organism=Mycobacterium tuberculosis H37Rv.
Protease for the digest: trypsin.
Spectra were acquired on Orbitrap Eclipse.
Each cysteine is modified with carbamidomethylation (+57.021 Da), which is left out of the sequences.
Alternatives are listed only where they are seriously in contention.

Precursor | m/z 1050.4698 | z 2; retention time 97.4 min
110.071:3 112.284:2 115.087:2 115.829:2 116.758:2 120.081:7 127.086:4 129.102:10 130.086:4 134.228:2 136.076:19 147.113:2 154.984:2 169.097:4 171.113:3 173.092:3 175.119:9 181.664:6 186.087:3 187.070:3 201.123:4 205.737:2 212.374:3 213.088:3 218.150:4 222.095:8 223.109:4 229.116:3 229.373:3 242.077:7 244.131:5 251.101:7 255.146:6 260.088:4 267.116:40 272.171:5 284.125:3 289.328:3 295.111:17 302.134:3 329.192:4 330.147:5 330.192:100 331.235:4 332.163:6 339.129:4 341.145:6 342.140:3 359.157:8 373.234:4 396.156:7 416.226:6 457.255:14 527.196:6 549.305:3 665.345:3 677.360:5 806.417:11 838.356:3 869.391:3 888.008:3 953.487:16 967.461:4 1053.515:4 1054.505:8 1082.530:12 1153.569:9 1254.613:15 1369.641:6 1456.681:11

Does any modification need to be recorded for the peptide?
No, none.

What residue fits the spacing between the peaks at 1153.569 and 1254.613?
Gap of 101.044 observed, consistent with residue mass 101.048 for threonine (T).

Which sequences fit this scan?
MYYSVSDTAEFGGYLSGPR
Est. probability: 99%
Other candidates: nothing close

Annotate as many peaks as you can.
ion	m/z
Imm-F	120.081
Imm-Y	136.076
y1	175.119
y2-NH3	255.146
a2	267.116
y2	272.171
b2	295.111
y3	329.192
y4	416.226
b4-H2O	527.196
y8	806.417
y9	953.487
y10	1082.530
y11	1153.569
y12	1254.613
y13	1369.641
y14	1456.681
Further peaks fit a co-eluting peptide: VDSGVETGSVIGGQFDSMLAK, charge 2, m/z 1049.01; its peaks: y1 147.113, y2 218.150, b3 302.134, y3 331.235, b4 359.157, y5 549.305